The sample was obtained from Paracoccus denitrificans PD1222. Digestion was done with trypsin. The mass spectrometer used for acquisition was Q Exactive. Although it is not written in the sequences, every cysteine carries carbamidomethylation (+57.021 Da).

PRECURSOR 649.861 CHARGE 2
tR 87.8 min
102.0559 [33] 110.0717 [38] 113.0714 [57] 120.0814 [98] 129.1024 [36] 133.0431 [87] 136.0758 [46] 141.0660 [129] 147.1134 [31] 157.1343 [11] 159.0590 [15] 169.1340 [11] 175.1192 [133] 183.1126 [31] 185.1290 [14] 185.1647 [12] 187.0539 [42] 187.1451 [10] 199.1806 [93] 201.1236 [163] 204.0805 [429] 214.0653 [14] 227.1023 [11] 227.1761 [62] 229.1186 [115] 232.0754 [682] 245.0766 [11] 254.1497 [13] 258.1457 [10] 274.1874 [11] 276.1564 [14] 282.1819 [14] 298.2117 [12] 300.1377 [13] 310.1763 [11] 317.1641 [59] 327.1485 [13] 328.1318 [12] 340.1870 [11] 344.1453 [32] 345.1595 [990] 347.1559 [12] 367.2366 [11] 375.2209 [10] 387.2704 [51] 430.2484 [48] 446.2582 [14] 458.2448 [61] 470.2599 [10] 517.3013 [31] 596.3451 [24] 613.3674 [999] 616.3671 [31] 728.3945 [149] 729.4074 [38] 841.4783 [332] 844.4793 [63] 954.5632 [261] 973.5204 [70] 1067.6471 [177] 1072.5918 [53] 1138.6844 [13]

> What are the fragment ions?
immonium E	102.0559
a1	133.0431
int. AL-CO	157.1343
y1	175.1192
int. AL	185.1290
int. LI-CO	199.1806
a2	204.0805
b2-H2O	214.0653
int. PE	227.1023
int. LI	227.1761
b2	232.0754
y2	274.1874
int. ALI	298.2117
a3	317.1641
b3-H2O	327.1485
int. PEL	340.1870
b3	345.1595
y3	387.2704
a4	430.2484
b4	458.2448
y5-NH3	596.3451
y5	613.3674
y6	728.3945
y7	841.4783
y8	954.5632
y9	1067.6471
y10	1138.6844

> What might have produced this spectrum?
CALILDPELVR
ID confidence: very strong, 99%
Apparently also in the isolation window: EVVEDIVAAVEK, 2+, precursor 650.85. Ions: y1 147.1134, b2 229.1186, y2 276.1564, y4 446.2582, y5 517.3013, y6 616.3671, y8 844.4793, y9 973.5204, y10 1072.5918